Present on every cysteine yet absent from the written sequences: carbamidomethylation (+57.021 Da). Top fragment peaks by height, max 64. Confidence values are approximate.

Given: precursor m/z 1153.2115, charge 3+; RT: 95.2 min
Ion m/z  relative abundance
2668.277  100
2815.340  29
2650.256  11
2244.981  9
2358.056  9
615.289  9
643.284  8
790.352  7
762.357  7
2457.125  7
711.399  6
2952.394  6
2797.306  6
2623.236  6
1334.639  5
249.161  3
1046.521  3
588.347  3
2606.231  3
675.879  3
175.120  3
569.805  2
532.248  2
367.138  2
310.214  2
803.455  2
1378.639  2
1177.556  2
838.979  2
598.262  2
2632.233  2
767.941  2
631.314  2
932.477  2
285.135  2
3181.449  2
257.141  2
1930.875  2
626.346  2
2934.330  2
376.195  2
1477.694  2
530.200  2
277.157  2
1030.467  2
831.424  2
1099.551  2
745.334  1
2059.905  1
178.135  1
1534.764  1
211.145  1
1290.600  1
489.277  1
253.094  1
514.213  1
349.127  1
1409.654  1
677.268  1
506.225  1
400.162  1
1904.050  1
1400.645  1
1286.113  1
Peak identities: no ion series assigned
Sequences that fit: no confident match
Neutral mass: 3456.613 Da

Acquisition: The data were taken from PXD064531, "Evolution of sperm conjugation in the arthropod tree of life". The sample: organism: Cuerna striata; material: spermatostyles (pooled from several males); extract: SDS-PAGE gel slice, in-gel tryptic digest; fraction: gel slice 3. The protein sample was treated with trypsin for digestion. Spectra from Orbitrap Fusion Lumos.